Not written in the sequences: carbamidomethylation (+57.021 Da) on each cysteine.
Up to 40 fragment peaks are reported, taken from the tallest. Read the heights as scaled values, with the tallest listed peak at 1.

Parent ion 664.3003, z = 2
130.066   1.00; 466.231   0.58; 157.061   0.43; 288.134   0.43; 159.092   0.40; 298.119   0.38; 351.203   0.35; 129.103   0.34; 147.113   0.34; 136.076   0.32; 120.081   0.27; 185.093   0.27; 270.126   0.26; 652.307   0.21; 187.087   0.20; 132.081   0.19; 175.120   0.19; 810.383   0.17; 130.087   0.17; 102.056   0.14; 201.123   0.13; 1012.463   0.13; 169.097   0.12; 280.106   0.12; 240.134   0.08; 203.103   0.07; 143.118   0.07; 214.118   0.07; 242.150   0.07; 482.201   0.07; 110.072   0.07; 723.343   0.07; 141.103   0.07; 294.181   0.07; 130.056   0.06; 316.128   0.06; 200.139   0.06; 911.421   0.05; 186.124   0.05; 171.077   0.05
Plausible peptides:
#1 EWTTSAWN(+0.98)GFK (99%)
Molecular formula: C62H82N14O19
Mass error: -1.5 ppm
Matched intensity: 55%
Protein's organism: Sordaria macrospora
Observed mass: 1326.586 Da
Stretches of unproven order: E1-W2
Matched peaks: a1 (102.06), imm(F) (120.08), y1-18 (129.10), y1-17 (130.09), y1 (147.11), imm(W) (159.09), int(TT-18) (185.09), int(TT) (203.10), a2 (288.13), y2 (294.18), b2-18 (298.12), b2 (316.13), y3 (351.20), y4 (466.23), y5 (652.31), y6 (723.34), y7 (810.38), y8 (911.42), y9 (1012.46)

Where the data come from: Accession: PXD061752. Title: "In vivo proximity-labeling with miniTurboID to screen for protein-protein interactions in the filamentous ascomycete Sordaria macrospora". Sampled organism(s): Sordaria macrospora. Sample conditions: material: mycelium, biotin affinity-enriched proteins; medium: Biomalt maize medium. Enzyme used for proteolysis: trypsin. Instrument used: Q Exactive HF. Note that fragments of known charge are reported as if singly charged.